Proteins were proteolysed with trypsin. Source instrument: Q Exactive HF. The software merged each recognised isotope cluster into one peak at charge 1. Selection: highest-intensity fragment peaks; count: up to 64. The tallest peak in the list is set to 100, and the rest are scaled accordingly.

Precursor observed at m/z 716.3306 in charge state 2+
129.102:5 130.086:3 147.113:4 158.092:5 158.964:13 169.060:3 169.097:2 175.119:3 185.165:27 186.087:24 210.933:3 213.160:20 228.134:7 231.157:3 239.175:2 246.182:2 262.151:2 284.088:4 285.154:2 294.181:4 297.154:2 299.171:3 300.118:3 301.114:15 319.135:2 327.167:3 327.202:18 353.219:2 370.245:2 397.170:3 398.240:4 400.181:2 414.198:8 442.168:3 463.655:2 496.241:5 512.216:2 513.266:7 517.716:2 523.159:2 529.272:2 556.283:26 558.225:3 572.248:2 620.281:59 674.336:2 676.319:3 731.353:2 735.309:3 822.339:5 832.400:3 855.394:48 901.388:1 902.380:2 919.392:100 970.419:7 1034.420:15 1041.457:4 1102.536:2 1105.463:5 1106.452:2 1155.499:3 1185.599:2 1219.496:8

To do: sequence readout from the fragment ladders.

The precursor has m/z 716.3306 and charge 2+, which gives a neutral mass of 1430.647 Da.

y ions, from the C-terminus, starting at water plus a proton (19.018):
y1 175.119: +156.101 = R
y2 262.151: +87.032 = S
y 620.281: +358.130 = residues left unassigned
y 735.309: +115.028 = D
y 822.339: +87.030 = S
y 919.392: +97.053 = P
y 1034.420: +115.028 = D
y 1105.463: +71.043 = A
y 1219.496: +114.033 = N
From the final y ion to the whole peptide (MH+): 212.16 = a gap that may be L/I + V (this step gives no order)

b series (read from the N-terminus; start 1.007, a proton):
b2 213.160: +212.153 = a gap that may be L/I + V (this step gives no order)
b3 327.202: +114.042 = N
b4 398.240: +71.038 = A
b5 513.266: +115.026 = D

From these steps alone: <212.153>NADPSD<358.130>SR.

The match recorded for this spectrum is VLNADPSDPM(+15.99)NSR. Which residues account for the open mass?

VL accounts for the 212.153 gap (calc. 212.152).
PM(+15.99)N accounts for the 358.130 gap (calc. 358.131).
Its calculated mass is 1430.646 Da, and the precursor gives 1430.647.

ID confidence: 99%
Assigned peaks:
* 175.12 = y1
* 262.15 = y2
* 620.28 = y5
* 735.31 = y6
* 822.34 = y7
* 919.39 = y8
* 1034.42 = y9
* 517.72 = y9^2
* 1105.46 = y10
* 1219.50 = y11
* 213.16 = b2
* 327.20 = b3
* 398.24 = b4
* 513.27 = b5
* 158.09 = y1-NH3
* 556.28 = y5-CH4SO
* 855.39 = y8-CH4SO
* 901.39 = y8-H2O
* 970.42 = y9-CH4SO
* 1041.46 = y10-CH4SO
* 1155.50 = y11-CH4SO
* 496.24 = b5-NH3
* 185.17 = a2
* 370.25 = a4
* 186.09 = NA internal
* 228.13 = LN internal
* 299.17 = LNA internal
* 300.12 = DPS internal
* 301.11 = NAD internal
* 397.17 = PSDP internal
* 414.20 = LNAD internal